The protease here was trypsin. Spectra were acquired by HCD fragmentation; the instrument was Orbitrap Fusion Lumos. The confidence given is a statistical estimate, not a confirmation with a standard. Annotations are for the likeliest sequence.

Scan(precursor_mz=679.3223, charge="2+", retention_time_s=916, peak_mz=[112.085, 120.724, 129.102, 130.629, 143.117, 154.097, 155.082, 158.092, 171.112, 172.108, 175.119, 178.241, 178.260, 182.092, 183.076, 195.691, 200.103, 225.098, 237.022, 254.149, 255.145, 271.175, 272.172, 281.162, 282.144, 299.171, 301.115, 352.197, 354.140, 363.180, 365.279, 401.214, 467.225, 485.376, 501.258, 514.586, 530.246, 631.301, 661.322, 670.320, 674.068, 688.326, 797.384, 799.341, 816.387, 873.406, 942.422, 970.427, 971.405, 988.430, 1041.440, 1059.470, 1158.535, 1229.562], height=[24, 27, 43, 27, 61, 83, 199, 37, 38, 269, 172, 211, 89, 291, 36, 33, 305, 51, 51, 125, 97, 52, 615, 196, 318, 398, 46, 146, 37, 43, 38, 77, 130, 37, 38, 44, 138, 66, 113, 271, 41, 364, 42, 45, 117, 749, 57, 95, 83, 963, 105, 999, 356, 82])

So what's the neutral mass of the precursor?
Using (m/z − 1.00728) × 2, the mass is 1356.630 Da.

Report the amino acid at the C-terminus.
Residue: arginine (R).

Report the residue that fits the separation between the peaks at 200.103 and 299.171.
Observed difference: 99.068. Matching residue: valine (V). Residue mass: 99.068.

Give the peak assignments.
175.12	y(1)
272.17	y(2)
401.21	y(3)
631.30	y(5)
688.33	y(6)
816.39	y(7)
873.41	y(8)
988.43	y(9)
1059.47	y(10)
1158.54	y(11)
200.10	b(2)
299.17	b(3)
670.32	b(7)
158.09	y(1)-NH3
255.15	y(2)-NH3
970.43	y(9)-H2O
971.41	y(9)-NH3
182.09	b(2)-H2O
183.08	b(2)-NH3
281.16	b(3)-H2O
282.14	b(3)-NH3
352.20	b(4)-H2O
467.23	b(5)-H2O
172.11	a(2)
271.18	a(3)
143.12	int AV-CO
171.11	int AV
301.12	int N[+0.9840]GQ
112.09	imm. R-NH3

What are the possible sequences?
QAVAN[+0.9840]GQGTEEPR
Match confidence: 99%

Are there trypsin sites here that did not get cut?
Zero.